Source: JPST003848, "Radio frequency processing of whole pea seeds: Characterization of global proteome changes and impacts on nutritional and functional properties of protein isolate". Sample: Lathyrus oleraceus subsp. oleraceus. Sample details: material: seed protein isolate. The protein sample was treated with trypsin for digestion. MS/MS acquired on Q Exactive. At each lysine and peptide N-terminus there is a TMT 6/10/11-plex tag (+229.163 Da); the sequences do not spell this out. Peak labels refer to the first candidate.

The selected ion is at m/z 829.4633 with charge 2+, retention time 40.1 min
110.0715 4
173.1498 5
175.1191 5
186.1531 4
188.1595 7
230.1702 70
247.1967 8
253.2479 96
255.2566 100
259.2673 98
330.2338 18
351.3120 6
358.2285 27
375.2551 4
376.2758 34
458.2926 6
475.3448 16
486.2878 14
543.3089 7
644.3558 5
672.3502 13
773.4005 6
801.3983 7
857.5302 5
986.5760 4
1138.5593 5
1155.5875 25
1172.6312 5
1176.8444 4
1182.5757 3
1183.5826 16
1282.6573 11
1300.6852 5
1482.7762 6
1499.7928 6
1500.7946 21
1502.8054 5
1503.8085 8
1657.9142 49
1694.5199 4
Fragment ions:
| m/z | ion |
|---|---|
| 376.28 | y1 +K |
| 475.34 | y2 +V |
| 857.53 | y6 |
| 986.58 | y7 +E |
| 1172.63 | y9 +GE |
| 1300.69 | y10 +Q |
| 358.23 | b1 +Q |
| 486.29 | b2 +Q |
| 543.31 | b3 +G |
| 672.35 | b4 +E |
| 801.40 | b5 +E |
| 1183.58 | b9 |
| 1282.66 | b10 +V |
| 330.23 | a1 |
| 458.29 | a2 |
| 644.36 | a4 |
| 773.40 | a5 |
| 1155.59 | a9 |
| 1657.91 | p |
| 230.17 | cleaved tag |
Best match: QQGEETD[Dehydrated]AIVK - 0.45 / QQGEET[Dehydrated]DAIVK - 0.40
The doubt is over which residue is modified.
Measured neutral mass: 1656.912 Da